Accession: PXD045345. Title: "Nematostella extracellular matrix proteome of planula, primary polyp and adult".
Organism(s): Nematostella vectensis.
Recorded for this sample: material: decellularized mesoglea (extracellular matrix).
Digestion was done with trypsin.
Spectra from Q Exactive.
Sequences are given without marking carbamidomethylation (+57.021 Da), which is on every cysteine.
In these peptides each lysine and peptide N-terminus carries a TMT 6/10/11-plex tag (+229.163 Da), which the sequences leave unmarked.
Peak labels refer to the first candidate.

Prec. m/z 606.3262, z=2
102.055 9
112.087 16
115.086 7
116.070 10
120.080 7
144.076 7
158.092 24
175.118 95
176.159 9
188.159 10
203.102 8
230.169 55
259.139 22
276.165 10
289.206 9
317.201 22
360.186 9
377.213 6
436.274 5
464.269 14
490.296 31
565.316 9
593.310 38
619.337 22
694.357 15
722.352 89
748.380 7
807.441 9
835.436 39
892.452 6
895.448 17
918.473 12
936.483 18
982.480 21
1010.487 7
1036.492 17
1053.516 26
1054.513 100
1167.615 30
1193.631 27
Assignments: 175.118 (y1+), 722.352 (b4+), 230.169 (tag ion), 835.436 (b5+), 593.310 (b3+), 490.296 (y4+), 158.092 (y1-NH3+), 259.139 (y2-NH3+), 619.337 (y5+), 317.201 (b1+), 936.483 (b6+), 895.448 (y7+), 112.087 (imm. R-NH3), 694.357 (a4+), 464.269 (b2+), 918.473 (b6-H2O+), 276.165 (y2+), 102.055 (imm. E), 360.186 (y3-NH3+), 807.441 (a5+), 289.206 (a1+), 565.316 (a3+), 203.102 (internal TT), 748.380 (y6+), 120.080 (imm. F), 377.213 (y3+), 436.274 (a2+)
Peptide call: SFEELTTR
Confidence: firm, 99%
Could also be: nothing close
Matched intensity: 69%
Organism: Nematostella vectensis
Neutral mass: 1210.638 Da